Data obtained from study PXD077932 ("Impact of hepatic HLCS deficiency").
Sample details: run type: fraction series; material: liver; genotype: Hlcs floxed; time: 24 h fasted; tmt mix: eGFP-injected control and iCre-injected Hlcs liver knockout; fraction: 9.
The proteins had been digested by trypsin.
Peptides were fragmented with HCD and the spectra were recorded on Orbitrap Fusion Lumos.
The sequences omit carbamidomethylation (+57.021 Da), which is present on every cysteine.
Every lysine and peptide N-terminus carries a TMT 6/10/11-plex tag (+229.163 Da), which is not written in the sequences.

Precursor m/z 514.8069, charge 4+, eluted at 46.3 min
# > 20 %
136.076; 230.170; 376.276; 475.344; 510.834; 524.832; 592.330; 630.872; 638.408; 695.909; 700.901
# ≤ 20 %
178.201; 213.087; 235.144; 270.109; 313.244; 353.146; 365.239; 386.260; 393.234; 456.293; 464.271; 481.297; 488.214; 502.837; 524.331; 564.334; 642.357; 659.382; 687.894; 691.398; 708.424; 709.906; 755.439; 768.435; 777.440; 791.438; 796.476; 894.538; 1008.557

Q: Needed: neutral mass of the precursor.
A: The m/z less the proton mass (1.00728), all multiplied by 4, is 2055.198 Da.

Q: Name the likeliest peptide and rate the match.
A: YAQVKPDGTYVK
Reliability: 0.99

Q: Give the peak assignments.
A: imm. Y = 136.076, internal PD = 213.087, whole tag = 230.170, internal PDG = 270.109, a1 = 365.239, y1 = 376.276, b1 = 393.234, b2 = 464.271, y2 = 475.344, b5(2+) = 524.832, a3 = 564.334, b3 = 592.330, b7(2+) = 630.872, y3 = 638.408, b8(2+) = 659.382, b4 = 691.398, b9-18(2+) = 700.901, b9(2+) = 709.906, b10(2+) = 791.438, y5 = 796.476, y7 = 1008.557

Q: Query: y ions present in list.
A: y1, y2, y3, y5 and y7.